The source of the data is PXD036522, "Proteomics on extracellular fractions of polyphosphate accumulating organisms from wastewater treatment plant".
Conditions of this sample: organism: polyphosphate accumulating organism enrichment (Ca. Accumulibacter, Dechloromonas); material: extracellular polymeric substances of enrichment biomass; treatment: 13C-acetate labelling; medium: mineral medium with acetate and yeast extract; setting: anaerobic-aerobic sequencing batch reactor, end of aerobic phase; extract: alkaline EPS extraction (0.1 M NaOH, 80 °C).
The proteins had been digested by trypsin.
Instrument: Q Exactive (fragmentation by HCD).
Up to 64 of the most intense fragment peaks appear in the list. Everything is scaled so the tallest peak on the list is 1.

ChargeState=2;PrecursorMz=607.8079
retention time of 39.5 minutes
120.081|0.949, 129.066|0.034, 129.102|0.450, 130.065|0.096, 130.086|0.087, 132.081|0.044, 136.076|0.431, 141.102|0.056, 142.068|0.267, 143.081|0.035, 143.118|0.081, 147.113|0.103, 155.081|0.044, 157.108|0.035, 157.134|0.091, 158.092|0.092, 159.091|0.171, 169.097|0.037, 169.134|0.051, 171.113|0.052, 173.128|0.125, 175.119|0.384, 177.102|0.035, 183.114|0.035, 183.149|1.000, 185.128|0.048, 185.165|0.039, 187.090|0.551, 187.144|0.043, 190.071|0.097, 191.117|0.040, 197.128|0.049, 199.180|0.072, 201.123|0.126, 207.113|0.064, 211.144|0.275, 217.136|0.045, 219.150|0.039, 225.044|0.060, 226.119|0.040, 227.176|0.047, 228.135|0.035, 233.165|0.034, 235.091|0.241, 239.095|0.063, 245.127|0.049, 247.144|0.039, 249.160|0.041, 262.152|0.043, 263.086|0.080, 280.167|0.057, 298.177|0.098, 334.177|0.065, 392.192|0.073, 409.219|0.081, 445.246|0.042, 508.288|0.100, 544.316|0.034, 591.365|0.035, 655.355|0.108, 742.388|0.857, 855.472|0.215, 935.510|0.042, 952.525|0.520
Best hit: MMPISFVFSR (0.99)
Mods: none; Theoretical neutral mass: 1213.5988 Da; Error: +2.0 ppm; Matched intensity: 61%; Backbone bonds with an ion: 8 of 9; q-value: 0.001; Measured neutral mass: 1213.601 Da; Residues whose order the peaks leave open: none
Peak labels: 175.119: y1 +R, 262.152: y2 +S, 409.219: y3 +F, 508.288: y4 +V, 655.355: y5 +F, 742.388: y6 +S, 855.472: y7 +I, 952.525: y8 +P, 263.086: b2 +MM, 157.108: y1-H2O, 158.092: y1-NH3, 245.127: y2-NH3, 392.192: y3-NH3, 235.091: a2, 173.128: int(IS-CO), 183.114: int(IS-H2O), 183.149: int(PI-CO), 201.123: int(IS), 211.144: int(PI), 219.150: int(FV-CO), 247.144: int(FV), 280.167: int(PIS-H2O), 298.177: int(PIS), 334.177: int(SFV), 445.246: int(PISF), 544.316: int(PISFV), 120.081: imm F